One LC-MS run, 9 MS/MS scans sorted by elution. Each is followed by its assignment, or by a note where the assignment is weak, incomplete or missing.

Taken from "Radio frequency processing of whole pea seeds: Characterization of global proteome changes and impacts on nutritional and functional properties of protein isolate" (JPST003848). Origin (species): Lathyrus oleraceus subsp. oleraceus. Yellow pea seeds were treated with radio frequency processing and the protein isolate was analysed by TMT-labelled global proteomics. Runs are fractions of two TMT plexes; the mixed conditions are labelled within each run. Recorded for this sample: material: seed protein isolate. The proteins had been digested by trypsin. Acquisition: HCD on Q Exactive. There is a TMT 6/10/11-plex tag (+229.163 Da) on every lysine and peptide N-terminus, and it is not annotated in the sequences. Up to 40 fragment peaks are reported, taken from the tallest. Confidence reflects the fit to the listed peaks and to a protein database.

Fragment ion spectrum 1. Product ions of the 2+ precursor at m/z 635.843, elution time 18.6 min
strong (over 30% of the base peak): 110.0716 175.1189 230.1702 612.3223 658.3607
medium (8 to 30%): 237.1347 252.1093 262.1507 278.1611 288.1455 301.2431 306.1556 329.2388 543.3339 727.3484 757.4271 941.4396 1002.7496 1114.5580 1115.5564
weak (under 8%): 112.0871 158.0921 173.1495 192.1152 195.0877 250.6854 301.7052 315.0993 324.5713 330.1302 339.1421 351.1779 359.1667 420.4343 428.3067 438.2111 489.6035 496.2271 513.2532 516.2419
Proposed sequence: VVDDVHNSR picked at isotope +1
Confidence in the match: 99%
Stretches of unproven order: H6-N7
Interpreted peaks: [(110.0716, "imm(H)"), (112.0871, "imm(R-NH3)"), (158.0921, "y(1)-NH3"), (175.1189, "y(1)"), (230.1702, "tag ion"), (237.1347, "VH internal"), (252.1093, "HN internal"), (262.1507, "y(2)"), (301.2431, "a(1)"), (329.2388, "b(1)"), (330.1302, "VDD internal"), (339.1421, "HNS internal"), (351.1779, "VHN internal"), (359.1667, "y(3)-NH3"), (428.3067, "b(2)"), (438.2111, "VHNS internal"), (496.2271, "y(4)-NH3"), (513.2532, "y(4)"), (543.3339, "b(3)"), (612.3223, "y(5)"), (658.3607, "b(4)"), (727.3484, "y(6)"), (757.4271, "b(5)"), (941.4396, "y(8)")]

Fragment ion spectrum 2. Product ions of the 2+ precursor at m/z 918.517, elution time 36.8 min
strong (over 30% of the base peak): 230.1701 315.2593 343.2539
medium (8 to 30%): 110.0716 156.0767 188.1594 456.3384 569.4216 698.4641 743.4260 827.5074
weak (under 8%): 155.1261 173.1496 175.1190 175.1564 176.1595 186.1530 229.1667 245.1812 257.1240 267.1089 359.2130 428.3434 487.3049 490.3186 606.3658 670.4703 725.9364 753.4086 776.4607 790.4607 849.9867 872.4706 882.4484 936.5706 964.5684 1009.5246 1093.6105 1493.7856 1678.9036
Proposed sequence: ILLEEHEKETH
Confidence in the match: 99%
Stretches of unproven order: none
Interpreted peaks: [(110.0716, "imm(H)"), (156.0767, "y(1)"), (230.1701, "tag ion"), (257.1240, "y(2)"), (267.1089, "EH internal"), (315.2593, "a(1)"), (343.2539, "b(1)"), (428.3434, "a(2)"), (456.3384, "b(2)"), (487.3049, "EK internal"), (569.4216, "b(3)"), (670.4703, "a(4)"), (698.4641, "b(4)"), (725.9364, "b(8)++"), (743.4260, "y(4)"), (753.4086, "EHEK internal"), (790.4607, "b(9)++"), (827.5074, "b(5)"), (872.4706, "y(5)"), (936.5706, "a(6)"), (964.5684, "b(6)"), (1009.5246, "y(6)"), (1093.6105, "b(7)"), (1493.7856, "y(10)")]

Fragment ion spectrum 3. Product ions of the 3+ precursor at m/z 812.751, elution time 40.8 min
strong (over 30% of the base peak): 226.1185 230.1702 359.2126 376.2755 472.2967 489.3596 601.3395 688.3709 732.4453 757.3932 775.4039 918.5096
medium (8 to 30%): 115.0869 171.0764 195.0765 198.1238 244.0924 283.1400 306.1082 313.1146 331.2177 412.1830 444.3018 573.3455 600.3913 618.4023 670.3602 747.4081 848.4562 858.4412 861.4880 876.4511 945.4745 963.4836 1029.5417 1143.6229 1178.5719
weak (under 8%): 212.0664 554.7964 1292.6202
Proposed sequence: EIESSTSTNNPQGENELK picked at isotope +1
Confidence in the match: 99%
Stretches of unproven order: T8-N9, P11-Q12
Interpreted peaks: [(198.1238, "PQ-CO internal"), (226.1185, "PQ internal"), (230.1702, "tag ion"), (244.0924, "EN internal"), (283.1400, "PQG internal"), (331.2177, "a(1)"), (359.2126, "b(1)"), (376.2755, "y(1)"), (412.1830, "PQGE internal"), (444.3018, "a(2)"), (472.2967, "b(2)"), (489.3596, "y(2)"), (573.3455, "a(3)"), (600.3913, "y(3)-H2O"), (601.3395, "b(3)"), (618.4023, "y(3)"), (670.3602, "b(4)-H2O"), (688.3709, "b(4)"), (732.4453, "y(4)"), (747.4081, "a(5)"), (757.3932, "b(5)-H2O"), (775.4039, "b(5)"), (848.4562, "a(6)"), (858.4412, "b(6)-H2O"), (861.4880, "y(5)"), (876.4511, "b(6)"), (918.5096, "y(6)"), (945.4745, "b(7)-H2O"), (963.4836, "b(7)"), (1029.5417, "y(7)-NH3"), (1143.6229, "y(8)"), (1178.5719, "b(9)"), (1292.6202, "b(10)")]

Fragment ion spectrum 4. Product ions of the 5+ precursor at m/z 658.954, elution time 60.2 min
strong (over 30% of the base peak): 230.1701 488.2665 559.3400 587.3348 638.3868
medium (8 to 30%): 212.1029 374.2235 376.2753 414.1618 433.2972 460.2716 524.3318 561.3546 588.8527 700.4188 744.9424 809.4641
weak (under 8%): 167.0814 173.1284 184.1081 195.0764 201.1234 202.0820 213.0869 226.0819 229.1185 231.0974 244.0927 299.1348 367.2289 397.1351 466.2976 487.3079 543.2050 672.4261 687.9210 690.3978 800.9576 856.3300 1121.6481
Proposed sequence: GSNVIPNSDETETVENVVEKEQGK picked at isotope +1
Confidence in the match: 95%
Stretches of unproven order: G1-S2, P6-V14
Interpreted peaks: [(173.1284, "TV-CO internal"), (184.1081, "PN-CO internal"), (201.1234, "TV internal"), (202.0820, "SN internal"), (212.1029, "PN internal"), (213.0869, "ET-H2O internal"), (226.0819, "EN-H2O internal"), (229.1185, "VE internal"), (230.1701, "tag ion"), (231.0974, "ET internal"), (244.0927, "EN internal"), (299.1348, "PNS internal"), (374.2235, "b(2)"), (376.2753, "y(1)"), (414.1618, "PNSD internal"), (433.2972, "y(2)"), (460.2716, "a(3)"), (487.3079, "EK internal"), (488.2665, "b(3)"), (524.3318, "y(5)++"), (543.2050, "PNSDE internal"), (559.3400, "a(4)"), (561.3546, "y(3)"), (587.3348, "b(4)"), (588.8527, "y(6)++"), (638.3868, "y(7)++"), (672.4261, "a(5)"), (687.9210, "y(8)++"), (690.3978, "y(4)"), (700.4188, "b(5)"), (744.9424, "y(9)++"), (800.9576, "y(10)-NH3++"), (809.4641, "y(10)++")]

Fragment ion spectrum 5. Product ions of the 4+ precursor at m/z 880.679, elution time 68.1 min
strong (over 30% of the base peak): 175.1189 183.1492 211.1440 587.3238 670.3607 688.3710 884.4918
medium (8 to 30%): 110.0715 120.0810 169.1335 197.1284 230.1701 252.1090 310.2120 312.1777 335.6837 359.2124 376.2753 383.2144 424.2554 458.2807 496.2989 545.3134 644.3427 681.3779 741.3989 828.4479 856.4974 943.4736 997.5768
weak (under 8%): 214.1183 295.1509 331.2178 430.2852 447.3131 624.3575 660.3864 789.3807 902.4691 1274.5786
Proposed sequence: EVETPVLPLVNVNHEDDDSEDDFGQLAHR picked at isotope +1
Confidence in the match: 95%
Stretches of unproven order: P5-V6, P8-D18, S19-D21
Interpreted peaks: [(110.0715, "imm(H)"), (120.0810, "imm(F)"), (169.1335, "PV-CO internal"), (175.1189, "y(1)"), (183.1492, "LP-CO internal"), (197.1284, "PV internal"), (211.1440, "LP internal"), (214.1183, "VN internal"), (230.1701, "tag ion"), (252.1090, "NH internal"), (295.1509, "y(2)-NH3"), (310.2120, "PVL internal"), (312.1777, "y(2)"), (331.2178, "a(1)"), (359.2124, "b(1)"), (383.2144, "y(3)"), (424.2554, "PLVN internal"), (430.2852, "a(2)"), (458.2807, "b(2)"), (496.2989, "y(4)"), (587.3238, "b(3)"), (624.3575, "y(5)"), (670.3607, "b(4)-H2O"), (681.3779, "y(6)"), (688.3710, "b(4)"), (828.4479, "y(7)"), (856.4974, "a(6)"), (884.4918, "b(6)"), (943.4736, "y(8)"), (997.5768, "b(7)"), (1274.5786, "y(11)")]

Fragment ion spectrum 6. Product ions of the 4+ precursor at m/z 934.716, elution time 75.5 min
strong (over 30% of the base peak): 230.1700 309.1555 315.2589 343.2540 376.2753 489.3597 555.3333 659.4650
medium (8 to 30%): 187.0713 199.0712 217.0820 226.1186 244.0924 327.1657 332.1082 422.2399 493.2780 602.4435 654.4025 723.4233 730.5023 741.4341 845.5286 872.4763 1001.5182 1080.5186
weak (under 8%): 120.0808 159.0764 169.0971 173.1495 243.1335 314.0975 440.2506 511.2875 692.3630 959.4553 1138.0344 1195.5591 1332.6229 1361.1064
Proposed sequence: IPDVSMESEDSNLDRIEDNSEDAVDAGILK picked at isotope +1
Confidence in the match: 90%
Close rivals: IPDVSMESEDSNLDRIEDN[Deamidated]SEDAVDAGILK (confidence 5%)
Stretches of unproven order: P2-D3, S8-D10, S11-R15, I16-E17, N19-V24
Interpreted peaks (best match): [(159.0764, "DA-CO internal"), (187.0713, "DA internal"), (199.0712, "ES-H2O internal"), (217.0820, "ES internal"), (230.1700, "tag ion"), (243.1335, "IE internal"), (244.0924, "DAG internal"), (314.0975, "SED-H2O internal"), (315.2589, "a(1)"), (332.1082, "SED internal"), (343.2540, "b(1)"), (376.2753, "y(1)"), (489.3597, "y(2)"), (555.3333, "b(3)"), (602.4435, "y(3)"), (654.4025, "b(4)"), (659.4650, "y(4)"), (723.4233, "b(5)-H2O"), (730.5023, "y(5)"), (741.4341, "b(5)"), (845.5286, "y(6)"), (872.4763, "b(6)"), (959.4553, "b(15)++"), (1001.5182, "b(7)"), (1080.5186, "b(17)++"), (1138.0344, "b(18)++"), (1332.6229, "b(10)")]

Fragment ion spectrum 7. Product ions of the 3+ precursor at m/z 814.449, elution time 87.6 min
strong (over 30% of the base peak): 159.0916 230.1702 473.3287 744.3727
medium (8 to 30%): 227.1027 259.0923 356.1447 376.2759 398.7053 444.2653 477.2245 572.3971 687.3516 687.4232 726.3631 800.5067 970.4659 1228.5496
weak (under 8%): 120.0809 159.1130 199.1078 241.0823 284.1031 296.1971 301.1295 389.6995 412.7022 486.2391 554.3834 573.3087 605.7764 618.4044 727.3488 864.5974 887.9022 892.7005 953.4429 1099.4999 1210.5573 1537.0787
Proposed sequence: VDENGPEEEILSVLDVPK picked at isotope +1
Confidence in the match: 99%
Stretches of unproven order: V1-D2, P6-E7, I10-V13
Interpreted peaks: [(199.1078, "PE-CO internal"), (227.1027, "PE internal"), (230.1702, "tag ion"), (241.0823, "EE-H2O internal"), (259.0923, "EE internal"), (356.1447, "PEE internal"), (376.2759, "y(1)"), (444.2653, "b(2)"), (473.3287, "y(2)"), (554.3834, "y(3)-H2O"), (572.3971, "y(3)"), (573.3087, "b(3)"), (687.3516, "b(4)"), (687.4232, "y(4)"), (726.3631, "b(5)-H2O"), (727.3488, "b(5)-NH3"), (744.3727, "b(5)"), (800.5067, "y(5)"), (953.4429, "b(7)-NH3"), (970.4659, "b(7)"), (1228.5496, "b(9)")]

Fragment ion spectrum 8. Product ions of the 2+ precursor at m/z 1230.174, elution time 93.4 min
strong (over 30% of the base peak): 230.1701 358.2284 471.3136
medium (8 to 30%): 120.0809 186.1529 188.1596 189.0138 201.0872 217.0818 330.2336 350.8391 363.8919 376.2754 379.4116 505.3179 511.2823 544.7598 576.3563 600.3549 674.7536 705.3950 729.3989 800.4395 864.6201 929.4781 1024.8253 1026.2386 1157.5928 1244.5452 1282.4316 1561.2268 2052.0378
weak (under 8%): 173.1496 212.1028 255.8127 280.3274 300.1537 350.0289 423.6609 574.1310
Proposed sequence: QLEEAEIDAIVAEIEAEK picked at isotope +1
Confidence in the match: 99%
Stretches of unproven order: I7-D8, A9-I14
Interpreted peaks: [(201.0872, "EA internal"), (230.1701, "tag ion"), (300.1537, "IDA internal"), (330.2336, "a(1)"), (358.2284, "b(1)"), (376.2754, "y(1)"), (471.3136, "b(2)"), (505.3179, "y(2)"), (576.3563, "y(3)"), (600.3549, "b(3)"), (705.3950, "y(4)"), (729.3989, "b(4)"), (800.4395, "b(5)"), (929.4781, "b(6)"), (1157.5928, "b(8)")]

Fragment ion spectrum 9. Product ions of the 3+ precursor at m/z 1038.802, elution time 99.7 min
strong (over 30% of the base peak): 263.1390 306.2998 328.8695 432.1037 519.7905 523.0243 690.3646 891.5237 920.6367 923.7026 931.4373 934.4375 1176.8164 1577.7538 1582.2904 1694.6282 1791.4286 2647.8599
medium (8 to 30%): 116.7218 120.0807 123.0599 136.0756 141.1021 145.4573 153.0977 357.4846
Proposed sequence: LSMEEDVEDVSN[Deamidated]GSAEVWDESLEAPF
Confidence in the match: 55%
Close rivals: LSMEEDVEDVSNGSAEVWDESLEAPF picked at isotope +1 (confidence 5%)
Interpreted peaks (best match): [(120.0807, "imm(F)"), (263.1390, "y(2)"), (690.3646, "b(4)"), (934.4375, "b(6)")]